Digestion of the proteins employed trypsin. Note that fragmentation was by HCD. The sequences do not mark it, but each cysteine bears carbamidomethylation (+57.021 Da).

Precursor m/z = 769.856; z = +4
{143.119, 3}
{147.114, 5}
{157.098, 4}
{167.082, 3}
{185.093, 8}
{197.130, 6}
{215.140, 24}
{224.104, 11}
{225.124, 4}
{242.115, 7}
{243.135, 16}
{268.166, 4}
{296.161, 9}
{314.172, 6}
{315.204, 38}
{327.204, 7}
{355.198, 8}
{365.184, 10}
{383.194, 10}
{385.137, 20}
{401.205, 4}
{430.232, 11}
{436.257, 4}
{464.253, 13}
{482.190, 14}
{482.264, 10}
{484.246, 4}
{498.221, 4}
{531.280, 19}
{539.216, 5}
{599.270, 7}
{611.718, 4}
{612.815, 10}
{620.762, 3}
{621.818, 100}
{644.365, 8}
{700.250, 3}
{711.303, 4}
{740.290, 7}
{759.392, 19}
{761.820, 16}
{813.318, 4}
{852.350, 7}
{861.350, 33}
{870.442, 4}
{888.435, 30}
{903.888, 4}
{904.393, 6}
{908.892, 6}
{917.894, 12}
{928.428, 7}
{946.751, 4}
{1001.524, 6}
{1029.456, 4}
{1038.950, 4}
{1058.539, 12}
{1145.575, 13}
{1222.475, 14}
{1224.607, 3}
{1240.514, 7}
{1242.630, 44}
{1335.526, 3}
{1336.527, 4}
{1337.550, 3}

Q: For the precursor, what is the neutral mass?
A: The m/z less the proton mass (1.00728), all multiplied by 4, is 3075.395 Da.

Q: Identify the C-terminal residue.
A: That is lysine (K).

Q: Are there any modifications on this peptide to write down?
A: Yes, specifically deamidation on N6.

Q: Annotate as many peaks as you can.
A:
147.114 → y1
315.204 → y3
430.232 → y4
531.280 → y5
644.365 → y6
759.392 → y7
888.435 → y8
1001.524 → y9
1058.539 → y10
1145.575 → y11
1242.630 → y12
621.818 → y12^2+
243.135 → b2
314.172 → b3
401.205 → b4
1240.514 → b13
620.762 → b13^2+
861.350 → b18^2+
917.894 → b19^2+
1224.607 → y12-18
612.815 → y12-18^2+
225.124 → b2-18
296.161 → b3-18
383.194 → b4-18
482.264 → b5-18
852.350 → b18-18^2+
908.892 → b19-18^2+
215.140 → a2
157.098 → int(PS-28)
167.082 → int(PS-18)
185.093 → int(PS)
224.104 → int(PSG-18)
242.115 → int(PSG)
355.198 → int(LPSG)
385.137 → int(DDGP)
482.190 → int(PPGDD)
484.246 → int(PSGIE)
498.221 → int(PGDDL)
599.270 → int(PSGIED)

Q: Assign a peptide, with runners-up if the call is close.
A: ELASVN[Deamidated]GHSGDDGPPGDDLPSGIEDITDPAK, firm

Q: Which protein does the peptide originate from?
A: Pre-mRNA-processing factor 39 (PRPF39, Q86UA1), residues 271 to 301.

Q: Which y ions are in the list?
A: y1, y3, y4, y5, y6, y7, y8, y9, y10, y11 and y12.